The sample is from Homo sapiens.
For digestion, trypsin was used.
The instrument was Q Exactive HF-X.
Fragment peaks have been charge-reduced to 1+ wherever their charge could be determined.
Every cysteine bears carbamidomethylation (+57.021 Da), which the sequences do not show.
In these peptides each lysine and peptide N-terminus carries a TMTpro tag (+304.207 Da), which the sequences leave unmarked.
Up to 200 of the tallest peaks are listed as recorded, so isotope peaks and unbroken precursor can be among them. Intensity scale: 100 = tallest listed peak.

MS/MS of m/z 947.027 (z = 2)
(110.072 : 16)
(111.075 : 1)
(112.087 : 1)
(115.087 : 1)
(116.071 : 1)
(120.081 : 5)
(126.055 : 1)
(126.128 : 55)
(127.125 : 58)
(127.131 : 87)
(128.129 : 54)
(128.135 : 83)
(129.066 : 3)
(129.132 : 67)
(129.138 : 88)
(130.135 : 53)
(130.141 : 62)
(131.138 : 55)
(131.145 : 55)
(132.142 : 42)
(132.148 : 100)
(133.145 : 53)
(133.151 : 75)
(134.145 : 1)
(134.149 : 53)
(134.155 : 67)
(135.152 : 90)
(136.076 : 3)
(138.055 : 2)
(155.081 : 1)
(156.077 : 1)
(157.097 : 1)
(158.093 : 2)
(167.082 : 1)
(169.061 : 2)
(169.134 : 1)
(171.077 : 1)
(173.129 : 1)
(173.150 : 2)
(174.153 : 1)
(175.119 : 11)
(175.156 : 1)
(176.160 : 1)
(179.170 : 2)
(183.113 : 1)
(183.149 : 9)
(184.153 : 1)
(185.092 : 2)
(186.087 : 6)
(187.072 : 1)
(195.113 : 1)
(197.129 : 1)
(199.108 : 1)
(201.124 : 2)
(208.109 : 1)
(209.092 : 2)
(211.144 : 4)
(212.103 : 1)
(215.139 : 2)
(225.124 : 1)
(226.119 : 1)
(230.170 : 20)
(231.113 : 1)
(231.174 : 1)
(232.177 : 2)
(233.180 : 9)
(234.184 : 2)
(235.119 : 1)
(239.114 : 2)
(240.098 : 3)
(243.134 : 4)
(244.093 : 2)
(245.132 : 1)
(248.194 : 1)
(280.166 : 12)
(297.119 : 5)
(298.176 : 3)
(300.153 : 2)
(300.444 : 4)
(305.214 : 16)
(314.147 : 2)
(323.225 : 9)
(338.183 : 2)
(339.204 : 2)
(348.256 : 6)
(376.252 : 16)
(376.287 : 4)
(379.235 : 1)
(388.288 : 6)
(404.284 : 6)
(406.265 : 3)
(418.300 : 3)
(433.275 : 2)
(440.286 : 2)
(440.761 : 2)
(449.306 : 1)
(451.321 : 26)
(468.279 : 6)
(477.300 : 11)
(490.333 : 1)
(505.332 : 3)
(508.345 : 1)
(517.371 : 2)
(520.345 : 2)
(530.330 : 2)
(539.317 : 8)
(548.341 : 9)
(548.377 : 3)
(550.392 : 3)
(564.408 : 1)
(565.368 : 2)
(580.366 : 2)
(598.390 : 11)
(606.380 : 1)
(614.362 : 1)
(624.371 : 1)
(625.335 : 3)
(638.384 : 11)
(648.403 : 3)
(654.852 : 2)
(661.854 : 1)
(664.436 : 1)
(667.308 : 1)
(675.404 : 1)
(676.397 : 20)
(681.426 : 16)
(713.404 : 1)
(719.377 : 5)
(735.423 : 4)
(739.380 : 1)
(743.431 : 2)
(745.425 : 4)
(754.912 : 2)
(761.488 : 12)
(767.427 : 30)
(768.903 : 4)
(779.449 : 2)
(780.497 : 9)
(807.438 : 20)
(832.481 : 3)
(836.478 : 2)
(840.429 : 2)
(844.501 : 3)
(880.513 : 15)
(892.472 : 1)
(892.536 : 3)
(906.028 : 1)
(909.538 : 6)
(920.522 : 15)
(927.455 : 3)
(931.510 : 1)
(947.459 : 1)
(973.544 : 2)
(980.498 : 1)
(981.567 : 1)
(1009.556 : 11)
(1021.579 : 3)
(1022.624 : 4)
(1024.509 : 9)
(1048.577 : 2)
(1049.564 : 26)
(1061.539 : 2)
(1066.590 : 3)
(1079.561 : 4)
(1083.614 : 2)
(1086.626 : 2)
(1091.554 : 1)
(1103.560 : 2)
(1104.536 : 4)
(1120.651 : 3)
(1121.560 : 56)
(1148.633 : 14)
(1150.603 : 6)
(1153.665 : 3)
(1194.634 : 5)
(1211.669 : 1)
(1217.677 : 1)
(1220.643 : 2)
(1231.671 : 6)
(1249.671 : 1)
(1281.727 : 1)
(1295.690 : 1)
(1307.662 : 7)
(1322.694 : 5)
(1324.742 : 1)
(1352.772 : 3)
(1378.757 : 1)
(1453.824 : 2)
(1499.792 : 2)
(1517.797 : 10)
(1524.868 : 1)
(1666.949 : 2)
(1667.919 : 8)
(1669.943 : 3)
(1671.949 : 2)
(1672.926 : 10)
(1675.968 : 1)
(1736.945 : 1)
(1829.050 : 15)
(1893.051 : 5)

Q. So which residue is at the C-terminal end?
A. Lysine (K)

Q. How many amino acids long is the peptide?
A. 11 amino acid residues.

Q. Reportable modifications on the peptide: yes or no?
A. Yes, record oxidation on M9.

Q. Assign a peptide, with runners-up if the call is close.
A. ATAQMLEVM(ox)FK (confidence 99%)

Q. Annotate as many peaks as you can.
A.
* 120.08 = immonium F
* 126.13 = reporter ion
* 127.13 = reporter ion
* 127.13 = reporter ion
* 128.13 = reporter ion
* 128.14 = reporter ion
* 129.13 = reporter ion
* 129.14 = reporter ion
* 130.14 = reporter ion
* 130.14 = reporter ion
* 131.14 = reporter ion
* 131.15 = reporter ion
* 132.14 = reporter ion
* 132.15 = reporter ion
* 133.15 = reporter ion
* 133.15 = reporter ion
* 134.15 = reporter ion
* 134.15 = reporter ion
* 134.16 = reporter ion
* 135.15 = reporter ion
* 305.21 = whole tag
* 348.26 = a1
* 376.25 = b1
* 449.31 = a2
* 451.32 = y1
* 477.30 = b2
* 520.35 = a3
* 530.33 = b3-H2O
* 548.34 = b3
* 598.39 = y2
* 648.40 = a4
* 676.40 = b4
* 681.43 = y3-CH4SO
* 745.43 = y3
* 780.50 = y4-CH4SO
* 807.44 = b5
* 844.50 = y4
* 909.54 = y5-CH4SO
* 920.52 = b6
* 973.54 = y5
* 1022.62 = y6-CH4SO
* 1049.56 = b7
* 1086.63 = y6
* 1148.63 = b8
* 1153.67 = y7-CH4SO
* 1231.67 = b9-CH4SO
* 1281.73 = y8-CH4SO
* 1499.79 = y10-H2O
* 1517.80 = y10
* 1893.05 = parent

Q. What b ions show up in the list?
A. b1, b2, b3, b4, b5, b6, b7 and b8.

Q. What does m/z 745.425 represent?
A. m/z 745.425 corresponds to y3, i.e. the last 3 residues (MFK), charge 1+.

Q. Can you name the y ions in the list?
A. y1, y2, y3, y4, y5, y6 and y10.

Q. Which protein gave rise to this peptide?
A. Lipopolysaccharide-binding protein (LBP, P18428), residues 238 to 248.